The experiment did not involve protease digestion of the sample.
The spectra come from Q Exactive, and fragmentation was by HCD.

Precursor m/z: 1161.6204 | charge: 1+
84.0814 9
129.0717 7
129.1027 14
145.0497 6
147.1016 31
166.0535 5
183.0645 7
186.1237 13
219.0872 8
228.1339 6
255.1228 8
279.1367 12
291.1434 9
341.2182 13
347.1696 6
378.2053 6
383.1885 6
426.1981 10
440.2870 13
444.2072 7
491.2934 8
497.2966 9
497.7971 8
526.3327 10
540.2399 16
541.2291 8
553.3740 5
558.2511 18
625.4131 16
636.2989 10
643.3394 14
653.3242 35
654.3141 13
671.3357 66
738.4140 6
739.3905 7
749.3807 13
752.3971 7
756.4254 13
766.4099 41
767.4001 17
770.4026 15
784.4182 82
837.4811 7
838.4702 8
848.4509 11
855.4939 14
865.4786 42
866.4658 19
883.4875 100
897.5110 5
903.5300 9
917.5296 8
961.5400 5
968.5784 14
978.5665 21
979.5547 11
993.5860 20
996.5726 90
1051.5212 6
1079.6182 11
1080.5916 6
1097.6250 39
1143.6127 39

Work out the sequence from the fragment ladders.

Neutral precursor mass: 1160.613 Da, from m/z 1161.6204 at charge 1+.

Reading from the C-terminal end, the y series starts at water plus a proton (19.018):
y1 166.0535: +147.0357 = M(+15.99)
y2 279.1367: +113.0832 = L/I
y3 378.2053: +99.0686 = V
y4 491.2934: +113.0881 = L/I
y(n) 903.5300: +412.2366 = an unresolved gap
Remaining mass between the last y ion and MH+: 258.09 = a gap consistent with E + E

b-ion ladder, read starting at the N-terminus, from a single proton (1.007):
b(n) 444.2072: +443.1999 = an unresolved gap
b(n) 558.2511: +114.0439 = N
b(n) 671.3357: +113.0846 = L/I
b(n) 784.4182: +113.0825 = L/I
b(n) 883.4875: +99.0693 = V
b(n) 996.5726: +113.0851 = L/I
MH+ - H2O - last b ion: 147.04 = M(+15.99)

b 444.2072 plus y 903.5300 differs from the neutral mass plus two protons by 185.11 = perhaps G + K (order unknown)

The steps fix <258.09><185.11>NLLVLM[+15.9949], where a mass stands for residues that they leave open. L stands for leucine or isoleucine, which have the same mass.

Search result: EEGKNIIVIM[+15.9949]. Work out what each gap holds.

258.09 = EE (calculated 258.085)
185.11 = GK (calculated 185.116)
Calculated mass 1160.611 Da; observed 1160.613 Da.

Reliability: 99%
Peak identities: [(883.4875, "b8"), (996.5726, "b9"), (784.4182, "b7"), (671.3357, "b6"), (865.4786, "b8-H2O"), (766.4099, "b7-H2O"), (1097.6250, "precursor-CH4SO"), (1143.6127, "precursor-H2O"), (653.3242, "b6-H2O"), (978.5665, "b9-H2O"), (866.4658, "b8-NH3"), (558.2511, "b5"), (767.4001, "b7-NH3"), (540.2399, "b5-H2O"), (968.5784, "a9"), (643.3394, "a6"), (855.4939, "a8"), (440.2870, "NIIV internal"), (341.2182, "NII internal"), (186.1237, "GK internal"), (654.3141, "b6-NH3"), (756.4254, "a7"), (279.1367, "y2"), (903.5300, "y8"), (84.0814, "imm(K-NH3)"), (541.2291, "b5-NH3"), (491.2934, "y4"), (444.2072, "b4"), (228.1339, "NI internal"), (378.2053, "y3"), (166.0535, "y1")]